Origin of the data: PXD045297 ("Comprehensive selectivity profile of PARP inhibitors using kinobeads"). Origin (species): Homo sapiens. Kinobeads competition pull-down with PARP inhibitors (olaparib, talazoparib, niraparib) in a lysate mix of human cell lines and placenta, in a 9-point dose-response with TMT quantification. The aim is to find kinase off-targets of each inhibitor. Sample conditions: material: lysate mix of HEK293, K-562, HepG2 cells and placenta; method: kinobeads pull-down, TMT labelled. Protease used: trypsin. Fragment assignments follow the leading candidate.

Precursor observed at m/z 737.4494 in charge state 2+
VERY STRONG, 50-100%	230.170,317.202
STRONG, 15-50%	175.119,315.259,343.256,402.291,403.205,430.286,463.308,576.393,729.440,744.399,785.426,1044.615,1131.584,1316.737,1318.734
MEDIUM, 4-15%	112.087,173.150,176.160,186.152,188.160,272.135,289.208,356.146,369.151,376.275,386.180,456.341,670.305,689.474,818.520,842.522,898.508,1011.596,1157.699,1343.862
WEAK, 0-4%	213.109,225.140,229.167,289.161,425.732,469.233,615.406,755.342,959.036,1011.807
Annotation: y1 at 376.275, y2 at 463.308, y3 at 576.393, y4 at 689.474, y5 at 818.520, y7 at 1044.615, y8 at 1157.699, b1 at 317.202, b2 at 430.286, b5 at 785.426, b6 at 898.508, b7 at 1011.596, a1 at 289.208, a2 at 402.291, internal PEE at 356.146, cleaved tag at 230.170
Proposed sequence: [TMT6plex]-SLPEEILSK[TMT6plex] (firm, 99%)
Modifications: a TMT 6/10/11-plex tag on the N-terminus and a TMT 6/10/11-plex tag on K9
Chemical formula: C61[13C]8H118N12[15N]2O20
Calculated monoisotopic mass: 1472.8856 Da
Precursor mass error: -0.9 ppm
From protein: cGMP-dependent protein kinase 1 (PRKG1, Q13976)
Protein positions: 224-232
Observed mass: 1472.884 Da
Stretches of unproven order: P3-E4